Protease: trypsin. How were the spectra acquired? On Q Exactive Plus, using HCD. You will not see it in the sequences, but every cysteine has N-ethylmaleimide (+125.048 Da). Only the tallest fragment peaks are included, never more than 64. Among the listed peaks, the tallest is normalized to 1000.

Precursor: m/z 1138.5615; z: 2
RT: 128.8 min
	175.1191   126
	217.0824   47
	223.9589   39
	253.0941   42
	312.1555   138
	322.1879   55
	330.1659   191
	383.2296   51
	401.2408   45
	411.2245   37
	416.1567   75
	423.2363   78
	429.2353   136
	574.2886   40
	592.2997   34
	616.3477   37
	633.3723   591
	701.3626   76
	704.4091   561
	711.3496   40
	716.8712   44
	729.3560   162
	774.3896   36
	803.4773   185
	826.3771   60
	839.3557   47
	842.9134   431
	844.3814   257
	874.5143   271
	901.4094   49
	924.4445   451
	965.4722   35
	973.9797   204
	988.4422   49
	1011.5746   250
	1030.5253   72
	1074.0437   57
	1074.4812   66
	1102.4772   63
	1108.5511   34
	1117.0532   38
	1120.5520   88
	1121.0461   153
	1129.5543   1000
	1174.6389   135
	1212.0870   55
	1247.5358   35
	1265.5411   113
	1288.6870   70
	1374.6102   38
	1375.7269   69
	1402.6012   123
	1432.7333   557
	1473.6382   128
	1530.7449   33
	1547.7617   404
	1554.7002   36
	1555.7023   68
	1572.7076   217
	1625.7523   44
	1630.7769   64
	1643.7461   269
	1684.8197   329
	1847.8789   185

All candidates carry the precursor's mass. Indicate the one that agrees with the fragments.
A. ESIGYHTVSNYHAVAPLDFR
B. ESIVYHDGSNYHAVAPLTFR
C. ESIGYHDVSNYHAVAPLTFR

It's B: ESIVYHDGSNYHAVAPLTFR. Number of matched b and y ions: 7 for A, 35 for B and 24 for C.

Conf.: very strong
Peak labels: 175.1191 y(1)+, 217.0824 b(2)+, 253.0941 internal-HD, 312.1555 b(3)-H2O+, 322.1879 y(2)+, 330.1659 b(3)+, 383.2296 internal-APLT, 401.2408 a(4)+, 411.2245 b(4)-H2O+, 416.1567 internal-YHD, 423.2363 y(3)+, 429.2353 b(4)+, 574.2886 b(5)-H2O+, 592.2997 b(5)+, 616.3477 y(5)-NH3+, 633.3723 y(5)+, 701.3626 a(6)+, 704.4091 y(6)+, 711.3496 b(6)-H2O+, 716.8712 y(13)++, 729.3560 b(6)+, 774.3896 y(14)++, 803.4773 y(7)+, 826.3771 b(7)-H2O+, 842.9134 y(15)++, 844.3814 b(7)+, 874.5143 y(8)+, 901.4094 b(8)+, 924.4445 y(16)++, 965.4722 y(17)-NH3++, 973.9797 y(17)++, 988.4422 b(9)+, 1011.5746 y(9)+, 1030.5253 y(18)++, 1074.0437 y(19)++, 1074.4812 a(10)+, 1102.4772 b(10)+, 1129.5543 p-H2O++, 1174.6389 y(10)+, 1247.5358 b(11)-H2O+, 1265.5411 b(11)+, 1288.6870 y(11)+, 1374.6102 a(12)+, 1402.6012 b(12)+, 1432.7333 y(13)+, 1473.6382 b(13)+, 1530.7449 y(14)-NH3+, 1547.7617 y(14)+, 1554.7002 b(14)-H2O+, 1572.7076 b(14)+, 1643.7461 b(15)+, 1684.8197 y(15)+, 1847.8789 y(16)+